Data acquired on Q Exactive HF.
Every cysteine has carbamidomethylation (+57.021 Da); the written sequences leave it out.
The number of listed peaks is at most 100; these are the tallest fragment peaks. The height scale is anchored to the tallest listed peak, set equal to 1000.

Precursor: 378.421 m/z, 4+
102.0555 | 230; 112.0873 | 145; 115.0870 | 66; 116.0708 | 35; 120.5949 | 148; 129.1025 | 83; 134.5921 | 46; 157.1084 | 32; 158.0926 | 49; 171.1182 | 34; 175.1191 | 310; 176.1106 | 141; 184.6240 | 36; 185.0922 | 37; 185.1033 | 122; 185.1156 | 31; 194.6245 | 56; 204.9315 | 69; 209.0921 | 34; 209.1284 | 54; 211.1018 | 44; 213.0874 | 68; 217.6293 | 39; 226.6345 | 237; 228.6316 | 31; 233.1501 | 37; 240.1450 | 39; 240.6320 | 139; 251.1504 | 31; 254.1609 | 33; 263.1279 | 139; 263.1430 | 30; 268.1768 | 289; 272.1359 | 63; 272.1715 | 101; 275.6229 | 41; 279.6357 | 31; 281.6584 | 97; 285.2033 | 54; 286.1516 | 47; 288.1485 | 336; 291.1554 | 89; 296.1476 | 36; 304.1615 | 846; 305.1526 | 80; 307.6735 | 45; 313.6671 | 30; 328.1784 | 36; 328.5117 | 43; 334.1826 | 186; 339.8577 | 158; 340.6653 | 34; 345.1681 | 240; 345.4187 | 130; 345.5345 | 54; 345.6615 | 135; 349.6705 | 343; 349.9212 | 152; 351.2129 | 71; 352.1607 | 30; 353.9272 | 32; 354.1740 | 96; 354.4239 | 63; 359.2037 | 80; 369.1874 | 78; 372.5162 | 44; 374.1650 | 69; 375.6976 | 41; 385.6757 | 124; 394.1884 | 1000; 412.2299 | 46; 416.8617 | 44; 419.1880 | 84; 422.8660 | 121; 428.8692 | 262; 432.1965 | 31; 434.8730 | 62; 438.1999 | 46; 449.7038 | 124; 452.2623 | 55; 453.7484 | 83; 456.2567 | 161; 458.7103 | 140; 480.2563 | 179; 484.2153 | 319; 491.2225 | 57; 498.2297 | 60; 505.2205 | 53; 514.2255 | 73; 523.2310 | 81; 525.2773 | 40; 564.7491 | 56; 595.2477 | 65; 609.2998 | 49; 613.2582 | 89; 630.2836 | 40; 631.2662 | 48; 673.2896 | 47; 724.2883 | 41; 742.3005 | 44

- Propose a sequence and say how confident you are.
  {"KRT(ph)EEPDRDER": "99%"}

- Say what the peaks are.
  394.1884 is y6(2+); 304.1615 is y2; 288.1485 is y4(2+); 484.2153 is int(PDRD); 175.1191 is y1; 268.1768 is b2-NH3; 102.0555 is immonium E; 112.0873 is immonium R-NH3; 458.7103 is y7(2+); 263.1279 is y6(3+); 345.6615 is y5(2+); 449.7038 is y7-H2O(2+); 385.6757 is y6-NH3(2+); 613.2582 is int(PDRDE); 419.1880 is y3; 523.2310 is y8(2+); 369.1874 is int(PDR); 514.2255 is y8-H2O(2+); 374.1650 is precursor-NH3(4+); 213.0874 is int(PD); 272.1359 is int(DR); 498.2297 is int(EPDR); 564.7491 is y9-H3PO4(2+); 285.2033 is b2; 158.0926 is y1-NH3; 673.2896 is y5-NH3; 286.1516 is y2-H2O; 134.5921 is b2-NH3(2+); 185.0922 is int(PD-CO); 184.6240 is b3-H3PO4(2+); 157.1084 is y1-H2O; 353.9272 is precursor-H3PO4(4+); 279.6357 is y4-NH3(2+); 313.6671 is b5-H3PO4(2+)

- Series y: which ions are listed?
  y1, y2, y3, y4, y5, y6, y7 and y8.